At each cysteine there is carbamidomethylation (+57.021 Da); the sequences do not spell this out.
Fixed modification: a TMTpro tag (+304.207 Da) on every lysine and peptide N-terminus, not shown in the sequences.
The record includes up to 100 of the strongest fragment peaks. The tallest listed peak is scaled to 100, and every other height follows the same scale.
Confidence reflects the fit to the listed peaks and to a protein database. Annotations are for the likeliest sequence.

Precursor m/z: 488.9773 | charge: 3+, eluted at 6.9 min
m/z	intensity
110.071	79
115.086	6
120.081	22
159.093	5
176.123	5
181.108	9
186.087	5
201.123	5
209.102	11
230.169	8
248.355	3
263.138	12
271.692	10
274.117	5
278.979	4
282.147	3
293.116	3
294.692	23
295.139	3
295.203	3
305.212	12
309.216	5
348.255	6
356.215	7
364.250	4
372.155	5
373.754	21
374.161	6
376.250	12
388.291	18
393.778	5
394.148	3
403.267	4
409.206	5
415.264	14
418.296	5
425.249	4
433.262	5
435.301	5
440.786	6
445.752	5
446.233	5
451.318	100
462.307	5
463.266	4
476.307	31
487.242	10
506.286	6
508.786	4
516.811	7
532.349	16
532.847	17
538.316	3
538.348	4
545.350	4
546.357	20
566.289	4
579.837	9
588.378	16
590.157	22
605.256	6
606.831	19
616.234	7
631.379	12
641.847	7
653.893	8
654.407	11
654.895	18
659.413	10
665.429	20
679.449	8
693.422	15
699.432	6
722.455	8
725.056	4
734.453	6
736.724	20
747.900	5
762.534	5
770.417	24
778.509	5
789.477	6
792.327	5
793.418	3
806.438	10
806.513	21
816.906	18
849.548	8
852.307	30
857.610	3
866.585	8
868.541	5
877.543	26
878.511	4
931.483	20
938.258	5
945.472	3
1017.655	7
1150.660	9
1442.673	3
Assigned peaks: 451.318 y1, 588.378 y2, 294.692 y2++, 659.413 y3, 376.250 b1, 546.357 b3, 693.422 b4, 806.513 b5, 877.543 b6, 348.255 a1, 665.429 a4, 778.509 a5, 849.548 a6, 110.071 H immonium, 120.081 F immonium, 305.212 whole tag
Ranking: {"ALGFLAHK": 0.99}
Mass error: -0.6 ppm | Cleavages seen: 6 of 7 | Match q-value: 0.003 | Protein match: Amine oxidase [flavin-containing] B (MAOB, P27338) | Location: 506-513 | Species: Homo sapiens | Neutral mass: 1463.910 Da | Cleavage: one end was not made by the enzyme | Stretches of unproven order: L2-G3

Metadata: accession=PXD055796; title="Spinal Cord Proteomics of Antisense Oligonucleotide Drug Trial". The sample under study is from Homo sapiens. Sample conditions: run type: fraction series; material: spinal cord tissue; extract: high-pH reversed-phase peptide fraction; fraction: 43. Proteins were digested with trypsin. Spectra were acquired by HCD fragmentation; the instrument was Orbitrap Astral.